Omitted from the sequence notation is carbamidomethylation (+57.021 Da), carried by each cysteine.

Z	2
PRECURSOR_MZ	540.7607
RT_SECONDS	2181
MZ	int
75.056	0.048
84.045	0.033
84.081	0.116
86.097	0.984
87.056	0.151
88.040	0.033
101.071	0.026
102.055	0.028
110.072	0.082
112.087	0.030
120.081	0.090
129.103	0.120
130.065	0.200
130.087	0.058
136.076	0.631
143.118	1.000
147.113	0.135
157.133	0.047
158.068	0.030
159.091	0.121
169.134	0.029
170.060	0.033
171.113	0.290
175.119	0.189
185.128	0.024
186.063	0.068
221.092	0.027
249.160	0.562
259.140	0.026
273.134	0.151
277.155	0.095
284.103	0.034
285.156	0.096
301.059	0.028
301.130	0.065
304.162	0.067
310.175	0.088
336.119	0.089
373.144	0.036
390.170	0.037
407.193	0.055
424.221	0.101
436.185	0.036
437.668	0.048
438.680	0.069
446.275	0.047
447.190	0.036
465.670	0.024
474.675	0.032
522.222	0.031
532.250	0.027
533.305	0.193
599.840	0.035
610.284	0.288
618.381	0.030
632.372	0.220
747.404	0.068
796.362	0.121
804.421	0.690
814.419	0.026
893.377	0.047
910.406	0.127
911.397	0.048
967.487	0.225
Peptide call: GINWADNYK
Posterior probability: 0.99
Modifications: none
Molecular formula: C49H69N13O15
Theoretical neutral mass: 1079.5036 Da
Precursor error: +3.0 ppm
Backbone bonds with an ion: 6 of 8
Organism: Frankia alni
Order not shown by the fragments: G1-I2, A5-D6
Fragment annotation: imm K-NH3 84.081; imm L/I 86.097; imm N 87.056; imm D 88.040; y1-H2O 129.103; y1-NH3 130.087; imm Y 136.076; a2 143.118; y1 147.113; imm W 159.091; b2 171.113; int. NW-CO 273.134; b3 285.156; int. NW 301.130; y2 310.175; y6-NH3 2+ 390.170; y3-NH3 407.193; y3 424.221; y7-NH3 2+ 447.190; y4-NH3 522.222; prec-NH3 2+ 532.250; y5 610.284; y6 796.362; y7-NH3 893.377; y7 910.406
Further peaks fit a co-eluting peptide: IYGDVSGLTR [z=2] - y1 175.119; b2 277.155; y4 446.275; y5 533.305; y6 632.372; y7 747.404; y8 804.421; y9 967.487

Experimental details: Organism(s): Frankia alni ACN14a. Experimental condition: strain: ACN14a. The digestion used trypsin. Note that the instrument was Q Exactive.